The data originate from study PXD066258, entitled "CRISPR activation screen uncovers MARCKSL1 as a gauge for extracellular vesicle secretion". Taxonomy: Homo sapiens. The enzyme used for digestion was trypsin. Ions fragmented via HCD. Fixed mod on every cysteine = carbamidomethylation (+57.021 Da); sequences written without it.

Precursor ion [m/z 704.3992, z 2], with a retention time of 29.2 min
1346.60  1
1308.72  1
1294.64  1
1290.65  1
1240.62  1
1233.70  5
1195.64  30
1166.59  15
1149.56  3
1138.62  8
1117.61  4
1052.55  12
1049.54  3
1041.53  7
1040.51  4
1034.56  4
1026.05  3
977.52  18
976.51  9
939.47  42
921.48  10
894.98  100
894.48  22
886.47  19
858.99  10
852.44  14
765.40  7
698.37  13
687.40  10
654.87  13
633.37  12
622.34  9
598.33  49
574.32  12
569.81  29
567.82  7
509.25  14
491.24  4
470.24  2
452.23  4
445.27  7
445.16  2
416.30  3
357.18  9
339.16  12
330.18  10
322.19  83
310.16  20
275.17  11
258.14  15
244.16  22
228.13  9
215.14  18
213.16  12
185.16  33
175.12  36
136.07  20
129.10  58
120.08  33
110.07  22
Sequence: VLGPK[Biotin]IEAVQK (85%)
Modified residues: biotinylation on K5 | Molecular formula: C64H110N16O17S | Calculated mass: 1406.7956 Da | Precursor error: -8.3 ppm | Explained intensity: 33% | Backbone bonds with an ion: 8 of 10 | Protein: Hepatoma-derived growth factor-related protein 2 (HDGFL2, Q7Z4V5) | Protein positions: 550-560 | Order taken from the database: P4-K5, Q10-K11
Annotated peaks:
mz,ion
129.10,y1-H2O
185.16,a2
213.16,b2
258.14,y2-NH3
275.17,y2
445.27,y4
509.25,int(GPK[Biotin])
569.81,y8^2
574.32,y5
598.33,y9^2
622.34,int(LGPK[Biotin])
654.87,y10^2
687.40,y6
1034.56,b8
1138.62,y8
1195.64,y9
1308.72,y10